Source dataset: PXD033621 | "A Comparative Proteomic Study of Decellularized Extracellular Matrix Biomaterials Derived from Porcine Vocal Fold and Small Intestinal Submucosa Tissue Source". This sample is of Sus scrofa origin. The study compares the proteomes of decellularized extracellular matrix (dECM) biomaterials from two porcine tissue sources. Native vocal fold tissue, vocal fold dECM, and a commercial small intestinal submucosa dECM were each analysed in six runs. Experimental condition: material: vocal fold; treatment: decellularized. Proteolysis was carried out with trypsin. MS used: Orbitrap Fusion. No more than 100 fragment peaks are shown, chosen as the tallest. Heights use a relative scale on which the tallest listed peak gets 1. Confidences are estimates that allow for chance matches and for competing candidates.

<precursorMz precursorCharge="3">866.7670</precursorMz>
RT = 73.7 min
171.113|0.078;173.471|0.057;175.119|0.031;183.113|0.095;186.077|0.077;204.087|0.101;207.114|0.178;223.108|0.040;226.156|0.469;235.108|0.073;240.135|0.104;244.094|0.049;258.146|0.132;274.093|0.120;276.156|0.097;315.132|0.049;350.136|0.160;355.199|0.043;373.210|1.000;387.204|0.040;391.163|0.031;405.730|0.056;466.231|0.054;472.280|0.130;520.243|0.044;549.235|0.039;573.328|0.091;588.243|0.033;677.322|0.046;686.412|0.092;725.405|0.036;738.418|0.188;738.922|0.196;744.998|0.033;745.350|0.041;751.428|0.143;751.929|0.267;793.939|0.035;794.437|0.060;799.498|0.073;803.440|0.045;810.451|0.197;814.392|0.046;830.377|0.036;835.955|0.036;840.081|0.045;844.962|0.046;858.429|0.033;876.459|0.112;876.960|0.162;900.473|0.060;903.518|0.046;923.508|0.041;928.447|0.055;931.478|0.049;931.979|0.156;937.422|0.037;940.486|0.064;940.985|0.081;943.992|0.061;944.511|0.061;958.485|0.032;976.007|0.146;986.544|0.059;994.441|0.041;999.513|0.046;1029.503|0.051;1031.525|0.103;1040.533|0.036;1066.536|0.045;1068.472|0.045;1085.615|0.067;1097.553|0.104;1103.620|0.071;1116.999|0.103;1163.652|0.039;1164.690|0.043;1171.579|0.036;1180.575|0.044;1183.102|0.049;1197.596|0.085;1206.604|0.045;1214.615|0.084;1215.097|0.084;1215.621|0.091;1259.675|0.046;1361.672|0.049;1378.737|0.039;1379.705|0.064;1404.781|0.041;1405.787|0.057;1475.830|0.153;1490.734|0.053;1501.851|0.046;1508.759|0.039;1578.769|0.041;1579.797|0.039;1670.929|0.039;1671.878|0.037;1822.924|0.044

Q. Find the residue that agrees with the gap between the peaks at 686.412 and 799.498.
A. gap=113.086; residue=leucine or isoleucine (L/I); residue mass=113.084

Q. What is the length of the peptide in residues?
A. 23 residues.

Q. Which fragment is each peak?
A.
276.156  y2
373.210  y3
472.280  y4
573.328  y5
686.412  y6
799.498  y7
1475.830  y13
738.418  y13 2+
876.459  y15 2+
940.486  y16 2+
976.007  y17 2+
1097.553  y19 2+
171.113  b2
258.146  b3
520.243  b5
994.441  b9
355.199  y3-H2O
793.939  y14-H2O 2+
931.478  y16-H2O 2+
931.979  y16-NH3 2+
1031.525  y18-NH3 2+
240.135  b3-H2O
387.204  b4-H2O
830.377  b8-NH3
315.132  internal DQA
350.136  internal SFD
391.163  internal FDQ
738.922  y13 2+ 13C
794.437  y14-H2O 2+ 13C
876.960  y15 2+ 13C
940.985  y16 2+ 13C

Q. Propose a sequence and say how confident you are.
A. GISFDQAQM(+15.99)EPSQNHLLLTVPKE
How sure: almost certain

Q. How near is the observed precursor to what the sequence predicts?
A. A theoretical m/z of 866.7671 puts the error at -0.1 ppm.

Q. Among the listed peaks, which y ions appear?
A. y2, y3, y4, y5, y6, y7, y13, y15, y16, y17 and y19.